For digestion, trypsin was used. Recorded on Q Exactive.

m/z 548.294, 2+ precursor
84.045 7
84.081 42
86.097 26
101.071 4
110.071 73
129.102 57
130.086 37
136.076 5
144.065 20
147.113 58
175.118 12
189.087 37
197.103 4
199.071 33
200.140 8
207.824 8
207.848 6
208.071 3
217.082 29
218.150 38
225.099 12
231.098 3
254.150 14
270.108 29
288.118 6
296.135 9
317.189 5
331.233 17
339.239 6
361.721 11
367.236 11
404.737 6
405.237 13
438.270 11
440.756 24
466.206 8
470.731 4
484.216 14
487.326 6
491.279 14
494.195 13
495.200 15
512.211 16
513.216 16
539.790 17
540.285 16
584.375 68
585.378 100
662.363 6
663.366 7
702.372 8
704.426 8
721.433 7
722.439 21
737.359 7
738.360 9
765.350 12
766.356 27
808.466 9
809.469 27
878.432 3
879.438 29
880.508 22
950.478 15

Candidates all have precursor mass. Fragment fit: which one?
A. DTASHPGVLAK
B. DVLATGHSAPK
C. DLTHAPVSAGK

A fits best. How many b and y ions does each candidate match? 13 for A, 1 for B and 1 for C.

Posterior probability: 99%
Labelled peaks: 110.071 -> immonium H, 584.375 -> y6, 147.113 -> y1, 129.102 -> y1-18, 84.081 -> immonium K-17, 218.150 -> y2, 189.087 -> a2, 130.086 -> y1-17, 199.071 -> b2-18, 270.108 -> b3-18, 217.082 -> b2, 86.097 -> immonium L/I, 331.233 -> y3, 512.211 -> b5, 254.150 -> int. PGV, 484.216 -> a5, 494.195 -> b5-18, 765.350 -> b8, 225.099 -> int. SH, 367.236 -> int. PGVL, 438.270 -> int. PGVLA, 808.466 -> y8, 296.135 -> int. ASH, 200.140 -> y2-18, 721.433 -> y7, 737.359 -> a8, 288.118 -> b3, 487.326 -> y5, 404.737 -> y8^2, 197.103 -> int. SH-28, 878.432 -> b9